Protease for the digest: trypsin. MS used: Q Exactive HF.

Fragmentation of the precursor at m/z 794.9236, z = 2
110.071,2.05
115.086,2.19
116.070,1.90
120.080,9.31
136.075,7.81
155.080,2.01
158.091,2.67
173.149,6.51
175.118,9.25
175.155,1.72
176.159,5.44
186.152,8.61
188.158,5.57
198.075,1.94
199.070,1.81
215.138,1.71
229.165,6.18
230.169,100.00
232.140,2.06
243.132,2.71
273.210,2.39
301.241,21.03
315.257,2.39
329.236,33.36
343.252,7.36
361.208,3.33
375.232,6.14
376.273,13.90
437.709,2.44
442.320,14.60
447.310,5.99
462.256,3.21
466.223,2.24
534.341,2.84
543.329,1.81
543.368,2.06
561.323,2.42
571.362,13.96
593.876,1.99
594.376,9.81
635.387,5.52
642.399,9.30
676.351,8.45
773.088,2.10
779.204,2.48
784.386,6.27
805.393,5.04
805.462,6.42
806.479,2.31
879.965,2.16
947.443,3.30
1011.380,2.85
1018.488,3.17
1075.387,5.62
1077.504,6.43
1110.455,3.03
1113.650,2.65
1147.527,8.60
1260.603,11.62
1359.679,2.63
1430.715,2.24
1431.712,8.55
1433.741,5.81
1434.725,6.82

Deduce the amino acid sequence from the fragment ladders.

Precursor m/z = 794.9236, charge = 2+, neutral mass = 1587.833 Da.

Here is the y series, read from the C-terminus and starting from water plus a proton (19.018):
y1 376.273: +357.255 = K(+229.16)
y2 447.310: +71.037 = A
y3 534.341: +87.031 = S
y4 635.387: +101.046 = T
y5 784.386: +148.999 = C(+45.99)
y6 947.443: +163.057 = Y
y7 1018.488: +71.045 = A
y8 1147.527: +129.039 = E
y9 1260.603: +113.076 = L/I
The gap from the last y ion to the whole peptide (MH+) is 328.24, which corresponds to V with the terminal +229.16

b series, N-terminal end first, starting from the mass of a proton (1.007):
b1 329.236: +328.229 = V with the terminal +229.16
b2 442.320: +113.084 = L/I
b3 571.362: +129.042 = E
b4 642.399: +71.037 = A
b5 805.462: +163.063 = Y

The peptide comes out as [TMT6plex]-VIEAYC[Methylthio]TSAK[TMT6plex], calculated mass 1587.841 Da. The mass differences alone cannot distinguish L from I.

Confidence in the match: 0.99
Fragment ions: 136.075 (immonium Y) | 230.169 (cleaved tag) | 301.241 (a1) | 329.236 (b1) | 376.273 (y1) | 442.320 (b2) | 447.310 (y2) | 534.341 (y3) | 543.368 (a3) | 571.362 (b3) | 635.387 (y4) | 642.399 (b4) | 784.386 (y5) | 805.462 (b5) | 947.443 (y6) | 1018.488 (y7) | 1147.527 (y8) | 1260.603 (y9)